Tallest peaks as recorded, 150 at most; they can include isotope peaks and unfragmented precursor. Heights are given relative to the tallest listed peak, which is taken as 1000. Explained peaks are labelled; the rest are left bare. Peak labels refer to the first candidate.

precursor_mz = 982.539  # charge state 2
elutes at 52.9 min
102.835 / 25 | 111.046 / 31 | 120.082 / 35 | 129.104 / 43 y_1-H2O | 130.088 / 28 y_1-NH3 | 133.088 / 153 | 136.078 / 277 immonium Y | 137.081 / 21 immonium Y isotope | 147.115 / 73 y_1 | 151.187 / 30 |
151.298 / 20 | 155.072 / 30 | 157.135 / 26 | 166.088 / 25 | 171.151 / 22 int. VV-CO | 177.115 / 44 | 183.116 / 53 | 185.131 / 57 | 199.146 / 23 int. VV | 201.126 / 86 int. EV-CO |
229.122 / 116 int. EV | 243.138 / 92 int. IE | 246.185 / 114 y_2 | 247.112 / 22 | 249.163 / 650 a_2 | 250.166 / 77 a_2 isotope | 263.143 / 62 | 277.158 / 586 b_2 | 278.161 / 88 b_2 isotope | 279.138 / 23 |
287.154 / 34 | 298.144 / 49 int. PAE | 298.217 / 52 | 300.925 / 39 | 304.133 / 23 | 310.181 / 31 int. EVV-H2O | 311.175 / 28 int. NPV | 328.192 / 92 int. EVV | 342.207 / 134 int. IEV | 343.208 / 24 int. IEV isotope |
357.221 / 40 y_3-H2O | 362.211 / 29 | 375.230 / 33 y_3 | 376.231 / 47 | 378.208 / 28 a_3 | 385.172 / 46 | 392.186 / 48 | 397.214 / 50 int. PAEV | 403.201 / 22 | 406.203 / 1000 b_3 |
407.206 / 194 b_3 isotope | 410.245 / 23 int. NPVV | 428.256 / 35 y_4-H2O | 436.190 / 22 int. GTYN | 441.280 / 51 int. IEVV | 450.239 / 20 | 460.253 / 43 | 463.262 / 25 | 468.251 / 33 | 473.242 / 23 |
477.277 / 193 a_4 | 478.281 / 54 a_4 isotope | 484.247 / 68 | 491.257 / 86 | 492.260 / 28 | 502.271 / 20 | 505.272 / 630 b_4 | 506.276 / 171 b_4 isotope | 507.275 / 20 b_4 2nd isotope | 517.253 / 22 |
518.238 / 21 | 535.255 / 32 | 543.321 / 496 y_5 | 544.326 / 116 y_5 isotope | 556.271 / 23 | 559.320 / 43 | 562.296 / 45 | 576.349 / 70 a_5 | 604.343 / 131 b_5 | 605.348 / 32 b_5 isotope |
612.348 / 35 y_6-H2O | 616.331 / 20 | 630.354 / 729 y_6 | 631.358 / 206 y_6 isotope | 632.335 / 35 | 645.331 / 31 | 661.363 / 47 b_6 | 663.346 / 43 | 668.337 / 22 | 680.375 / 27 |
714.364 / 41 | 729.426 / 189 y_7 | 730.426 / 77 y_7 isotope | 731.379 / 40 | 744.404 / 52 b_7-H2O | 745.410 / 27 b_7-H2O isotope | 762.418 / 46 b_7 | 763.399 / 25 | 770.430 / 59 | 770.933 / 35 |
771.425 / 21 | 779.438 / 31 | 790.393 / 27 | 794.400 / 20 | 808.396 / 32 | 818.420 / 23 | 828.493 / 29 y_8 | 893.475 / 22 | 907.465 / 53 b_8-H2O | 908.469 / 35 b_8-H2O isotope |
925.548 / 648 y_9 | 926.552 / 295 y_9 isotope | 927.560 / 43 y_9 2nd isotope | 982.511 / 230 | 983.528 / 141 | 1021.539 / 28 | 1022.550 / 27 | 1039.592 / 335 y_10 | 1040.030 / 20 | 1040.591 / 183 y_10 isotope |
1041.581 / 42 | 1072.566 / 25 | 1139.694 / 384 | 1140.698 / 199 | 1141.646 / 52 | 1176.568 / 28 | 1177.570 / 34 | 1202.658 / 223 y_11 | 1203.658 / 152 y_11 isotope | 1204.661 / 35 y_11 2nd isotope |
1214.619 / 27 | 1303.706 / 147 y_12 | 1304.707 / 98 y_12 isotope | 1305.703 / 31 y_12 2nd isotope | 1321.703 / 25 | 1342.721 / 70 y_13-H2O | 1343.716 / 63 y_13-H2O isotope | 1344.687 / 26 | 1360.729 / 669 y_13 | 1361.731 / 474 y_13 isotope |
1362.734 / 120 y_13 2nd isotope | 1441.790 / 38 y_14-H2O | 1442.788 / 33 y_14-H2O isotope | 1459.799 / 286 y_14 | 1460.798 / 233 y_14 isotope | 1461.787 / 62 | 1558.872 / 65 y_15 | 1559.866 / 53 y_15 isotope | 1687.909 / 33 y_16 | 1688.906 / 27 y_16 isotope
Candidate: YIEVVGTYNPVVSPAEVK, high
Mods: none | Formula: C91H142N20O28 | Calculated monoisotopic mass: 1963.0302 Da | Bond coverage: 15 of 17 | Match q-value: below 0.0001 | Protein's organism: Carnobacterium divergens | Measured neutral mass: 1963.063 Da

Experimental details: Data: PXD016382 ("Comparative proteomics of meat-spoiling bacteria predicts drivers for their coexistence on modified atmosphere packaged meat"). Recorded for this sample: material: bacterial cells; medium: meat simulation medium; time: exponential growth phase. Cleavage enzyme: trypsin. Recorded with HCD fragmentation (instrument: Q Exactive HF-X).